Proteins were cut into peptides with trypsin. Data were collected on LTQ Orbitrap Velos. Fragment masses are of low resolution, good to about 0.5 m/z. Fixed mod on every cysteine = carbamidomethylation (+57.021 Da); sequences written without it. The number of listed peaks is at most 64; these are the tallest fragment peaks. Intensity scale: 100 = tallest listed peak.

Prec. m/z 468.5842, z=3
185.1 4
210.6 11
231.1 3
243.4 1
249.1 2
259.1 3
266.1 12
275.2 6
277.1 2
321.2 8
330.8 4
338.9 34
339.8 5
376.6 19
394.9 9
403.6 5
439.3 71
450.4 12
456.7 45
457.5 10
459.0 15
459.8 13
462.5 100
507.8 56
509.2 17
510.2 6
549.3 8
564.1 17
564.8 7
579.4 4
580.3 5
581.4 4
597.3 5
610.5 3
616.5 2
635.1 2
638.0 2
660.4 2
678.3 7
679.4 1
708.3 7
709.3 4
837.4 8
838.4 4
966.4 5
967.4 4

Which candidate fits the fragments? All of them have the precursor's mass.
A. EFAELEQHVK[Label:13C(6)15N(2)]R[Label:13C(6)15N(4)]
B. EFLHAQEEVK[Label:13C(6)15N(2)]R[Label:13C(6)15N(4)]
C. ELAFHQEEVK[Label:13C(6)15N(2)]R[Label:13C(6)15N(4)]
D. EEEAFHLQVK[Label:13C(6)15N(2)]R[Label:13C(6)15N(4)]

Option B. Totals of matched b and y ions: 7 for A, 14 for B, 12 for C and 9 for D.

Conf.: 0.99
Ion assignments: 462.5 = precursor-H2O+++ | 439.3 = y7++ | 507.8 = y8++ | 338.9 = y8+++ | 376.6 = y9+++ | 564.1 = y9++ | 509.2 = b4-H2O | 210.6 = y3++ | 394.9 = y6-H2O++ | 837.4 = b7-H2O | 321.2 = y2 | 549.3 = y4 | 708.3 = b6-H2O | 678.3 = y5 | 275.2 = y4++ | 510.2 = b4-H2O isotope | 580.3 = b5-H2O | 966.4 = b8-H2O | 185.1 = y1 | 967.4 = b8-H2O isotope | 610.5 = b10++ | 259.1 = b2-H2O | 638.0 = y10++ | 249.1 = a2 | 277.1 = b2 | 679.4 = y5 isotope